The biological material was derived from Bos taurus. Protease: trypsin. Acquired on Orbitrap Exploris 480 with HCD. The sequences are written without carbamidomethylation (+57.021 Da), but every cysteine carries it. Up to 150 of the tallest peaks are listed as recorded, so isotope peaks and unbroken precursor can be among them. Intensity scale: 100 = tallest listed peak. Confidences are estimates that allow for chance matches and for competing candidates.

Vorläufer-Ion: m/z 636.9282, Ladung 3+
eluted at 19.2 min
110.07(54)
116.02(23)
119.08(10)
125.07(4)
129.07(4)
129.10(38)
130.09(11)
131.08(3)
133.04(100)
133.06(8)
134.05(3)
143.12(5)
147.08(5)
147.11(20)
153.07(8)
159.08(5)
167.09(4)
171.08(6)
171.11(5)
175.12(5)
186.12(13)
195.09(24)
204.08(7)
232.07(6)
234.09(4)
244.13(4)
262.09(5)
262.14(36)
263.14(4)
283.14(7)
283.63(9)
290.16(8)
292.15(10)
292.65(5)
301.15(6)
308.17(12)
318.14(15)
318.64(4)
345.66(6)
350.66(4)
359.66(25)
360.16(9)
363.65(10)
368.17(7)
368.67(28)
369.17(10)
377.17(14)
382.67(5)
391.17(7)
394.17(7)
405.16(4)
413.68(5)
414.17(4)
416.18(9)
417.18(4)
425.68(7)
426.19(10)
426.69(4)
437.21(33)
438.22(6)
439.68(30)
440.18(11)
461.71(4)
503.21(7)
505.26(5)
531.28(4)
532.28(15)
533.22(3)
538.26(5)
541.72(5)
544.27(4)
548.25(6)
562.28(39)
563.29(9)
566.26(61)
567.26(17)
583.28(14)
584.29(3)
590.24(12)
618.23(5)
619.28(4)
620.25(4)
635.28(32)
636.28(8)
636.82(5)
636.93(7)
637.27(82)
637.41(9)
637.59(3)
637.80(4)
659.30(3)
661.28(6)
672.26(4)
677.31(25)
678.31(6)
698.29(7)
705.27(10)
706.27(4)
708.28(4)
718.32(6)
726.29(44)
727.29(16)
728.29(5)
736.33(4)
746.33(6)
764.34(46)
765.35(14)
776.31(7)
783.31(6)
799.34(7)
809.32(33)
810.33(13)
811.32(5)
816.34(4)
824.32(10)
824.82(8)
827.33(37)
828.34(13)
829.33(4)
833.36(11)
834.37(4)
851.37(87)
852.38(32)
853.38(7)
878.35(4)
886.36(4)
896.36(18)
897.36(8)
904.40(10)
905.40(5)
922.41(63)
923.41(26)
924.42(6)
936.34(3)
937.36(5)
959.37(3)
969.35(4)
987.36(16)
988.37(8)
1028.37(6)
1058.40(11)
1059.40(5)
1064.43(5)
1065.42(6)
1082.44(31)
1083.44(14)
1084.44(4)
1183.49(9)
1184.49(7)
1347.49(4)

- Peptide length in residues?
  The peptide has 17 residues.

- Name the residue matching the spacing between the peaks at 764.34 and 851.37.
  The gap equals 87.03 and corresponds to serine (S), which has a residue mass of 87.03.

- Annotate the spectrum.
  133.04: imm. C(cam), 851.37: y8, 922.41: y9, 566.26: b5, 110.07: imm. H, 764.34: y7, 726.29: b6, 562.28: y5, 129.10: y1-18, 827.33: b7, 262.14: y2, 437.21: b4, 809.32: b7-18, 852.38: y8 13C, 1082.44: y10, 923.41: y9 13C, 677.31: y6, 195.09: b2, 147.11: y1, 567.26: b5 13C, 987.36: b8, 727.29: b6 13C, 377.17: y3, 765.35: y7 13C, 1083.44: y10 13C, 186.12: internal GK, 828.34: b7 13C, 810.33: b7-18 13C, 308.17: b3, 1058.40: b9, 130.09: y1-17, 833.36: y8-18, 363.65: b6(2+), 824.32: b15(2+), 426.19: y8(2+), 904.40: y9-18, 283.63: b5(2+), 1183.49: y11, 563.29: y5 13C, 416.18: internal DGKD, 824.82: b15(2+) 13C, 290.16: b3-18, 988.37: b8 13C, 853.38: y8 13C2, 636.93: precursor(3+), 698.29: a6, 204.08: internal CA-28, 799.34: a7, 1184.49: y11 13C, 438.22: b4 13C, 301.15: internal DGK, 678.31: y6 13C, 924.42: y9 13C2, 232.07: internal CA, 746.33: y7-18, 548.25: b5-18, 1065.42: y10-17, 541.72: y10(2+), 262.09: internal CT, 505.26: y4, 1064.43: y10-18, 143.12: internal GL-28, 159.08: internal AS, 811.32: b7-18 13C2, 171.11: internal GL, 538.26: a5, 1059.40: b9 13C, 905.40: y9-18 13C, 382.67: y7(2+), 969.35: b8-18, 544.27: y5-18, 405.16: b7-18(2+), 414.17: b7(2+), 244.13: y2-18, 886.36: y16(2+), 234.09: internal CT-28, 263.14: y2 13C, 461.71: y9(2+), 834.37: y8-18 13C, 708.28: b6-18, 1084.44: y10 13C2, 672.26: y12(2+), 167.09: a2, 417.18: internal DGKD 13C, 1347.49: b12, 426.69: y8(2+) 13C, 659.30: y6-18, 131.08: internal AS-28, 533.22: y10-17(2+), 959.37: a8, 134.05: imm. C(cam) 13C

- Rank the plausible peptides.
  HGLEECTCASSDGKDDK, 99%

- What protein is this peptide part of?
  Disintegrin and metalloproteinase domain-containing protein 10 (ADAM10, Q10741), residues 575 to 591.